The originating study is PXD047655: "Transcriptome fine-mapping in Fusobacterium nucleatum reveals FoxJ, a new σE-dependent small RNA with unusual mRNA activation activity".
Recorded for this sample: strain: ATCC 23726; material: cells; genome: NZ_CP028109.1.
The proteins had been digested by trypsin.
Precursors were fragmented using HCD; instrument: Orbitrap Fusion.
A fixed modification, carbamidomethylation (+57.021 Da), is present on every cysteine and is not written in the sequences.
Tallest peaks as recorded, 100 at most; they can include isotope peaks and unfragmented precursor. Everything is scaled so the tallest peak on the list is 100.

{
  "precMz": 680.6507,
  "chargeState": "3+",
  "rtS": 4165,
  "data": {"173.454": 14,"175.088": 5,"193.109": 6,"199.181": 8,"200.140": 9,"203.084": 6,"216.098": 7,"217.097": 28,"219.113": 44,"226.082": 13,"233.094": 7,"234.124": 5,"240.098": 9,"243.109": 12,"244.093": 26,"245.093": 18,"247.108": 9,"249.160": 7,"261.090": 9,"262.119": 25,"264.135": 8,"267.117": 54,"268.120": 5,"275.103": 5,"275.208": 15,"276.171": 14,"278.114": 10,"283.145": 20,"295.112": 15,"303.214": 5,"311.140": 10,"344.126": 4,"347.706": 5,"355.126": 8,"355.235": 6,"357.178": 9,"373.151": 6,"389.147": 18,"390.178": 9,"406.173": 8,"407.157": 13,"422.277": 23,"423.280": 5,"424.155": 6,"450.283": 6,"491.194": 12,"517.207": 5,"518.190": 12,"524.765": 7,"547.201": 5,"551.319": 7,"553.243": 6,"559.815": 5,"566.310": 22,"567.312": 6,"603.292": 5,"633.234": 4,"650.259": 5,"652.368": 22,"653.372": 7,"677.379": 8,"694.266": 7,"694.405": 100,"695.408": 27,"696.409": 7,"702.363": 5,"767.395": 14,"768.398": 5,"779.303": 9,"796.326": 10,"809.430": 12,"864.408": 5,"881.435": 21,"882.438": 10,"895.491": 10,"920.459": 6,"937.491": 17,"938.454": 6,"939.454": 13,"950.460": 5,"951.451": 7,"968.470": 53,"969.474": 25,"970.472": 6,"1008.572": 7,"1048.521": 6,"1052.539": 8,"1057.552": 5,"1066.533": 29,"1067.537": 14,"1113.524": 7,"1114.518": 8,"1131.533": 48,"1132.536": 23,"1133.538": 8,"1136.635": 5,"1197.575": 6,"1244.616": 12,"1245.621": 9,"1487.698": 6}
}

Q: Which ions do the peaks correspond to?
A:
m/z 275.208: y2 +KK
m/z 422.277: y3 +F
m/z 551.319: y4 +E
m/z 652.368: y5 +T
m/z 767.395: y6 +D
m/z 881.435: y7 +N
m/z 968.470: y8 +S
m/z 1131.533: y9 +Y
m/z 1244.616: y10 +L
m/z 1487.698: y12 +NE
m/z 262.119: b2 +FN
m/z 390.178: b3 +Q
m/z 553.243: b4 +Y
m/z 796.326: b6 +NE
m/z 864.408: y7-17
m/z 950.460: y8-18
m/z 951.451: y8-17
m/z 1113.524: y9-18
m/z 245.093: b2-17
m/z 373.151: b3-17
m/z 650.259: b5-17
m/z 779.303: b6-17
m/z 234.124: a2
m/z 357.178: int NEL
m/z 389.147: int YNE-18
m/z 406.173: int NQY
m/z 407.157: int YNE
m/z 423.280: y3 isotope
m/z 653.372: y5 isotope
m/z 768.398: y6 isotope
m/z 882.438: y7 isotope
m/z 969.474: y8 isotope
m/z 970.472: y8 2nd isotope
m/z 1114.518: y9-18 isotope
m/z 1132.536: y9 isotope
m/z 1133.538: y9 2nd isotope
m/z 1245.621: y10 isotope

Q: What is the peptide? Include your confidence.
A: FNQYNELYSNDTEFKK, probability 0.99

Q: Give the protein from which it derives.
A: Tetratricopeptide repeat protein (HMPREF0397_1026, D5RCU1), residues 426 to 441.